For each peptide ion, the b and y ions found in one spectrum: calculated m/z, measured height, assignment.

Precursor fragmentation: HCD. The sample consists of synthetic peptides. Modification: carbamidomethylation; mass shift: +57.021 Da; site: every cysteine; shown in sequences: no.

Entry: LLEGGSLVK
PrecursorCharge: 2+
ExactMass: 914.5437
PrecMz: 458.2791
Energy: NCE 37
mz: [147.113, 227.175, 246.181, 359.265, 446.297, 470.261, 503.319, 557.293, 560.340, 689.383, 802.467]
int: [78.5, 65.5, 96.9, 29.5, 12.9, 1.9, 14.6, 6.5, 83.4, 100.0, 30.3]
assignment: ["y1+", "b2+", "y2+", "y3+", "y4+", "b5+", "y5+", "b6+", "y6+", "y7+", "y8+"]

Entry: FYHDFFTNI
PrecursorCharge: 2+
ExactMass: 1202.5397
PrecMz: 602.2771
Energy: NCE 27
mz: [132.102, 246.145, 448.198, 563.225, 710.293, 857.362, 958.409]
int: [98.4, 62.6, 44.4, 47.1, 66.6, 100.0, 70.2]
assignment: ["y1+", "y2+", "b3+", "b4+", "b5+", "b6+", "b7+"]

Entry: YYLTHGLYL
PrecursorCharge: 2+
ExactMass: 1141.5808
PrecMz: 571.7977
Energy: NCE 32
mz: [132.102, 295.165, 327.134, 339.666, 352.192, 368.177, 541.266, 602.330, 678.325, 703.377, 735.346, 816.461, 848.430, 979.525, 1011.493]
int: [53.1, 66.0, 38.6, 3.5, 19.7, 7.5, 3.4, 44.6, 7.4, 24.2, 57.0, 61.8, 100.0, 30.7, 16.5]
assignment: ["y1+", "y2+", "b2+", "b5++", "y6++", "b6++", "b4+", "y5+", "b5+", "y6+", "b6+", "y7+", "b7+", "y8+", "b8+"]

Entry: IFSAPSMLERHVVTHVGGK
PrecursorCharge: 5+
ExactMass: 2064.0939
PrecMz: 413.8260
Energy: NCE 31
mz: [131.081, 147.113, 204.134, 233.138, 249.145, 261.156, 261.160, 299.669, 348.192, 360.224, 406.895, 419.229, 488.270, 497.283, 517.280, 545.317, 549.631, 566.795, 573.310, 598.331, 609.839, 666.381, 697.399, 731.901, 775.417, 796.468, 823.943]
int: [99.8, 39.4, 20.8, 5.1, 3.2, 100.0, 100.0, 6.4, 6.6, 67.6, 4.2, 5.9, 13.1, 25.0, 33.9, 9.5, 52.9, 5.4, 4.9, 48.2, 16.6, 43.1, 36.9, 37.1, 99.6, 4.8, 26.6]
assignment: ["y3++", "y1+", "y2+", "y7+++", "y5++", "y3+", "b2+", "y6++", "b3+", "y4+", "y11+++", "b4+", "y13+++", "y5+", "y14+++", "y10++", "y15+++", "b10++", "y16+++", "y6+", "y11++", "y12++", "y7+", "y13++", "y14++", "y8+", "y15++"]

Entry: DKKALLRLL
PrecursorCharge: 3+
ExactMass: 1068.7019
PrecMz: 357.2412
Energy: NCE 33
mz: [132.102, 201.147, 222.134, 244.129, 245.186, 257.689, 278.676, 372.224, 401.287, 413.269, 413.797, 443.261, 469.811, 477.845, 514.371, 556.345, 627.455, 698.492, 826.587]
int: [13.4, 1.0, 2.6, 9.0, 7.2, 2.0, 2.5, 4.4, 60.2, 6.9, 3.5, 11.0, 1.5, 3.1, 100.0, 2.9, 19.7, 12.8, 1.9]
assignment: ["y1+", "y3++", "b4++", "b2+", "y2+", "y4++", "b5++", "b3+", "y3+", "b7++", "y7++", "b4+", "b8++", "y8++", "y4+", "b5+", "y5+", "y6+", "y7+"]

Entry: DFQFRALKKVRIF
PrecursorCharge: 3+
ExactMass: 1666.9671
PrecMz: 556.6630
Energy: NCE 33
mz: [166.086, 263.103, 279.170, 331.721, 347.669, 383.188, 391.161, 395.769, 435.271, 534.340, 565.880, 567.825, 617.359, 639.414, 662.435, 694.331, 703.443, 765.368, 776.977, 790.530, 878.452, 1006.547]
int: [91.8, 31.4, 6.9, 14.0, 3.2, 3.7, 7.5, 11.9, 6.1, 41.3, 14.1, 8.0, 2.1, 57.7, 49.8, 4.1, 100.0, 10.7, 3.9, 18.2, 13.0, 7.6]
assignment: ["y1+", "b2+", "y2+", "y5++", "b5++", "b6++", "b3+", "y6++", "y3+", "y4+", "y9++", "b9++", "b10++", "y10++", "y5+", "b5+", "y11++", "b6+", "y12++", "y6+", "b7+", "b8+"]

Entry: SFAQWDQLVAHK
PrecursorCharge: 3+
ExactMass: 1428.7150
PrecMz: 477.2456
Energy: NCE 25
mz: [147.113, 227.642, 235.108, 284.172, 306.145, 348.214, 355.209, 405.727, 434.203, 454.277, 498.767, 562.796, 567.361, 598.315, 620.283, 671.849, 695.420, 735.310, 810.447, 863.368, 976.452, 996.526]
int: [3.2, 0.5, 24.4, 3.9, 4.1, 1.1, 8.8, 1.4, 2.5, 10.9, 16.8, 10.7, 7.5, 100.0, 0.5, 6.4, 5.2, 1.4, 8.7, 1.3, 0.8, 17.7]
assignment: ["y1+", "y4++", "b2+", "y2+", "b3+", "y6++", "y3+", "y7++", "b4+", "y4+", "y8++", "y9++", "y5+", "y10++", "b5+", "y11++", "y6+", "b6+", "y7+", "b7+", "b8+", "y8+"]

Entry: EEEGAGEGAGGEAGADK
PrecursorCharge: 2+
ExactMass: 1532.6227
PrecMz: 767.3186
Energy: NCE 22
mz: [147.113, 259.092, 262.140, 333.177, 388.135, 390.198, 445.157, 461.235, 516.194, 545.244, 573.215, 573.755, 590.278, 638.276, 647.299, 702.258, 702.797, 704.321, 759.279, 775.358, 830.316, 832.380, 887.338, 961.422, 1018.444, 1073.402, 1089.481, 1144.439, 1146.502, 1272.497, 1275.545, 1387.524]
int: [4.7, 16.0, 16.3, 6.1, 16.7, 22.1, 4.7, 18.4, 23.3, 4.3, 9.0, 14.3, 3.6, 57.8, 15.2, 28.6, 3.7, 64.5, 5.7, 20.9, 16.0, 100.0, 4.1, 19.3, 91.1, 5.4, 14.0, 5.8, 26.6, 2.9, 13.2, 3.8]
assignment: ["y1+", "b2+", "y2+", "y3+", "b3+", "y4+", "b4+", "y5+", "b5+", "y13++", "b6+", "y14++", "y6+", "y15++", "y7+", "b7+", "y16++", "y8+", "b8+", "y9+", "b9+", "y10+", "b10+", "y11+", "y12+", "b12+", "y13+", "b13+", "y14+", "b15+", "y15+", "b16+"]

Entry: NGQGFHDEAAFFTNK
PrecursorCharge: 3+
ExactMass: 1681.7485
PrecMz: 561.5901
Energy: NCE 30
mz: [147.113, 172.072, 255.140, 261.156, 300.130, 328.674, 362.203, 509.272, 590.275, 656.340, 663.809, 692.320, 727.377, 756.349, 784.860, 798.414, 927.457, 1042.484, 1179.543]
int: [54.6, 34.1, 6.4, 60.0, 18.2, 24.5, 63.3, 100.0, 60.2, 87.1, 15.7, 91.2, 57.0, 16.5, 62.2, 31.3, 10.0, 32.3, 6.1]
assignment: ["y1+", "b2+", "y4++", "y2+", "b3+", "y5++", "y3+", "y4+", "y10++", "y5+", "y11++", "y12++", "y6+", "y13++", "y14++", "y7+", "y8+", "y9+", "y10+"]

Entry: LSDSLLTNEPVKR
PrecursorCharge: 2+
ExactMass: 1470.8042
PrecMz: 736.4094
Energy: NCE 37
mz: [175.119, 201.123, 303.214, 316.150, 402.282, 403.182, 422.238, 478.780, 499.335, 516.266, 535.322, 578.838, 628.378, 636.351, 679.867, 742.421, 843.468, 956.552, 1069.636, 1156.668, 1271.695, 1358.727]
int: [30.5, 22.5, 5.8, 16.6, 1.4, 27.0, 3.4, 4.6, 51.9, 8.7, 1.7, 2.4, 14.0, 2.2, 1.6, 33.3, 100.0, 84.9, 17.7, 12.2, 11.2, 7.4]
assignment: ["y1+", "b2+", "y2+", "b3+", "y3+", "b4+", "y7++", "y8++", "y4+", "b5+", "y9++", "y10++", "y5+", "y11++", "y12++", "y6+", "y7+", "y8+", "y9+", "y10+", "y11+", "y12+"]

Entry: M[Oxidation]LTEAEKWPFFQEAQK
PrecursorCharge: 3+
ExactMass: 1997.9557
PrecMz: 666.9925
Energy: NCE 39
mz: [147.113, 261.127, 275.171, 346.208, 362.174, 475.251, 491.217, 497.753, 562.254, 603.310, 691.297, 750.378, 897.446, 994.499, 1180.579, 1308.674]
int: [92.8, 92.2, 15.2, 42.7, 16.0, 43.9, 8.0, 12.0, 7.1, 34.5, 6.1, 65.6, 39.7, 100.0, 19.6, 7.4]
assignment: ["y1+", "b2+", "y2+", "y3+", "b3+", "y4+", "b4+", "y8++", "b5+", "y5+", "b6+", "y6+", "y7+", "y8+", "y9+", "y10+"]

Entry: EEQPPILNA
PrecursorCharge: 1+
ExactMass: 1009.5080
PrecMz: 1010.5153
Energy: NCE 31
mz: [387.151, 484.204, 527.319, 581.257, 624.372, 694.341, 807.425]
int: [2.5, 2.4, 5.9, 2.0, 100.0, 3.9, 7.4]
assignment: ["b3+", "b4+", "y5+", "b5+", "y6+", "b6+", "b7+"]

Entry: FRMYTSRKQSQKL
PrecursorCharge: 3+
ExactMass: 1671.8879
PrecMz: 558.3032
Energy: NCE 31
mz: [132.102, 260.197, 299.644, 304.177, 350.168, 435.217, 471.734, 475.287, 487.791, 535.782, 598.281, 599.811, 643.327, 685.366, 707.356, 731.441, 771.404, 786.360, 942.461]
int: [7.1, 22.8, 0.8, 4.8, 1.6, 5.5, 8.2, 2.0, 0.8, 7.2, 4.3, 15.5, 16.0, 14.5, 100.0, 2.0, 21.9, 1.5, 1.1]
assignment: ["y1+", "y2+", "b4++", "b2+", "b5++", "b3+", "b7++", "y4+", "y8++", "b8++", "b4+", "b9++", "b10++", "y11++", "b11++", "y6+", "b12++", "b6+", "b7+"]

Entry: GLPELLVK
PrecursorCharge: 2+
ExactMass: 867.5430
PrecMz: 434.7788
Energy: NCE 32
mz: [147.113, 171.113, 246.181, 349.726, 359.265, 472.349, 601.392, 698.445]
int: [18.8, 15.8, 11.3, 100.0, 9.7, 23.9, 24.0, 62.2]
assignment: ["y1+", "b2+", "y2+", "y6++", "y3+", "y4+", "y5+", "y6+"]